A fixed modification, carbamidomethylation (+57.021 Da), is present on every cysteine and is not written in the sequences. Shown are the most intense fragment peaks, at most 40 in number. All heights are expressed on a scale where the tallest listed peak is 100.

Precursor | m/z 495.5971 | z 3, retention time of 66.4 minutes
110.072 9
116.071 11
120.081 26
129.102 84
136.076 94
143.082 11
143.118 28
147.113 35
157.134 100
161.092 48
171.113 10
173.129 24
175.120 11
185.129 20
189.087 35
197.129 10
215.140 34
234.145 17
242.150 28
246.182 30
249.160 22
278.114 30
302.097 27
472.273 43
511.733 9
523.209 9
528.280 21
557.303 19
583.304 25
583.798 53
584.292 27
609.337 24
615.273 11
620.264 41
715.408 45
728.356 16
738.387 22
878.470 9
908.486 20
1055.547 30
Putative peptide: TSIQFGLEHPEVK (99%)
Mods: none; Chemical formula: C67H105N17O21; Calculated mass: 1483.7671 Da; Share of listed intensity explained: 41%; Protein match: UTP--glucose-1-phosphate uridylyltransferase (BSQ49_08840, A0A3Q8CXX7); Taxon: Liquorilactobacillus hordei; Measured neutral mass: 1483.769 Da
Peak identities:
mz,ion
129.102,y1-H2O
583.798,y10-NH3++
161.092,a2
472.273,y4
189.087,b2
147.113,y1
1055.547,y9
246.182,y2
120.081,F immonium
583.304,y10-H2O++
609.337,y5
528.280,y9++
908.486,y8
110.072,H immonium

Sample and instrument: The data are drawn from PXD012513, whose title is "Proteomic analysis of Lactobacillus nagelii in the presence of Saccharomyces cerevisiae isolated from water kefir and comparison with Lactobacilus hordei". Recorded for this sample: organism: Liquorilactobacillus hordei; strain: TMW 1.1822; material: whole culture cells; treatment: none (single culture); time: 10 hour; medium: water kefir medium. Proteins were subjected to digestion with trypsin. Instrument used: Q Exactive HF. Fragmentation used: HCD.